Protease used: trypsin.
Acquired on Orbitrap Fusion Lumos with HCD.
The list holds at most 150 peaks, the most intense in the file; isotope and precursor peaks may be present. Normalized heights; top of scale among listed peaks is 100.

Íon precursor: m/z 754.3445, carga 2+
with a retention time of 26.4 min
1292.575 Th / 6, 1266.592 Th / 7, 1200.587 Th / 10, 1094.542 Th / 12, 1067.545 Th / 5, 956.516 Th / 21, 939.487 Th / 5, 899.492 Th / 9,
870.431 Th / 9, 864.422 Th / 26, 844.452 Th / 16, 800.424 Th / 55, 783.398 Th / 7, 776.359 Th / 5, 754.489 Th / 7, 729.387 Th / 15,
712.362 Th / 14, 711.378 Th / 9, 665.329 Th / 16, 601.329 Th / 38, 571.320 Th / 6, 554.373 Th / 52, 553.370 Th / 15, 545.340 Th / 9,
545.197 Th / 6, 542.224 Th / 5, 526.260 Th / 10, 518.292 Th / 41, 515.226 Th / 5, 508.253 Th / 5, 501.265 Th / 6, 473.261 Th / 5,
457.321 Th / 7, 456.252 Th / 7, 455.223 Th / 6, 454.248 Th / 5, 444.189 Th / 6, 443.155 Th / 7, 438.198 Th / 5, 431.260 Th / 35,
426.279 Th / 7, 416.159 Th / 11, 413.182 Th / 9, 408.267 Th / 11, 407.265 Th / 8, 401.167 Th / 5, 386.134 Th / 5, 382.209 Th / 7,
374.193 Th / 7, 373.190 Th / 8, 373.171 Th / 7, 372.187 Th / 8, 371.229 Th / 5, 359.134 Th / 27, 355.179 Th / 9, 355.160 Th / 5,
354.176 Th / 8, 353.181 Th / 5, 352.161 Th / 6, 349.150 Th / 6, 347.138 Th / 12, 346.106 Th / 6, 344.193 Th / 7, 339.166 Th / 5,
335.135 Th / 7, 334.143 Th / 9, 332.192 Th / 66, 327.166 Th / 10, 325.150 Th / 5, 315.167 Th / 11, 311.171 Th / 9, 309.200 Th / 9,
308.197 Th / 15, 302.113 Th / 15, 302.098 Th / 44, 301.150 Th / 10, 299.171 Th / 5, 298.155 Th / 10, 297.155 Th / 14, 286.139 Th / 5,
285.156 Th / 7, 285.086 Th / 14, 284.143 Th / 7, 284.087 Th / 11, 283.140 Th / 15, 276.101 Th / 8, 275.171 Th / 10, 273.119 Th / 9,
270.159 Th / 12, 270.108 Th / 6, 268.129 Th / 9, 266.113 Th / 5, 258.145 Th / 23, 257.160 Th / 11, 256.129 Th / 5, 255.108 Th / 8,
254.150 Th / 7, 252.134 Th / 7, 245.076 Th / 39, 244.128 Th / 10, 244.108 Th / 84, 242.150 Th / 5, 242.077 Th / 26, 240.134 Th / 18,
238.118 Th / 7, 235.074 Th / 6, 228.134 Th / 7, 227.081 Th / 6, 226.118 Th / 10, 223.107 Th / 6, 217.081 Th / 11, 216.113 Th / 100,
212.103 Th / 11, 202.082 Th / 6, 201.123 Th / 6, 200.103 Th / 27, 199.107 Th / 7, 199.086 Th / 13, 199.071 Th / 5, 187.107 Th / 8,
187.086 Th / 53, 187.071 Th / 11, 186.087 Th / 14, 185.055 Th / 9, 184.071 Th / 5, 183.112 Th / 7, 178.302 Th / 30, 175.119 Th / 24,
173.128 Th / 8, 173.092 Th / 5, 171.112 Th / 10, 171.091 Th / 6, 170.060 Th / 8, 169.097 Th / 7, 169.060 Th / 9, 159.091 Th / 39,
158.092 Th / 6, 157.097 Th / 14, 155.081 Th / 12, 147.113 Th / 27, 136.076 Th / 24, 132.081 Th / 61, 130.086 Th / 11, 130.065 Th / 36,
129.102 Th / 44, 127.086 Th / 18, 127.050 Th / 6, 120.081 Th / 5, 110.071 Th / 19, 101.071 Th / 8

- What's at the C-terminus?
  The residue is lysine (K).

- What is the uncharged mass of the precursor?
  From (m/z − 1.00728) × 2 we get 1506.674 Da.

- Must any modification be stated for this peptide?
  Yes, the peptide carries oxidation on M9.

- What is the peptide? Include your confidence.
  GWDEGVAQM[+15.9949]SVGQK
P(correct): 99%

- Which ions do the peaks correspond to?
  - 147.113: y1 +K
- 275.171: y2 +Q
- 332.192: y3 +G
- 431.260: y4 +V
- 518.292: y5 +S
- 665.329: y6 +M[+15.9949]
- 864.422: y8 +AQ
- 244.108: b2 +GW
- 359.134: b3 +D
- 545.197: b5 +EG
- 129.102: y1-H2O
- 130.086: y1-NH3
- 257.160: y2-H2O
- 258.145: y2-NH3
- 315.167: y3-NH3
- 501.265: y5-NH3
- 601.329: y6-CH4SO
- 729.387: y7-CH4SO
- 776.359: y7-NH3
- 800.424: y8-CH4SO
- 899.492: y9-CH4SO
- 956.516: y10-CH4SO
- 1200.587: y12-CH4SO
- 216.113: a2
- 226.118: internal SVG-H2O
- 228.134: internal GVA
- 244.128: internal SVG
- 268.129: internal EGV-H2O
- 284.087: internal DEG-H2O
- 285.156: internal VGQ
- 286.139: internal EGV
- 299.171: internal VAQ
- 302.098: internal DEG
- 334.143: internal M[+15.9949]SV
- 347.138: internal AQM[+15.9949]
- 372.187: internal SVGQ
- 401.167: internal DEGV
- 101.071: Q immonium
- 159.091: W immonium

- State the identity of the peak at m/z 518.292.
  The signal at m/z 518.292 is annotated y5: the last 5 residues (SVGQK), charge 1+.

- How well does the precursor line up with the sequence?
  theoretical_mz=754.3459; error=-1.9 ppm.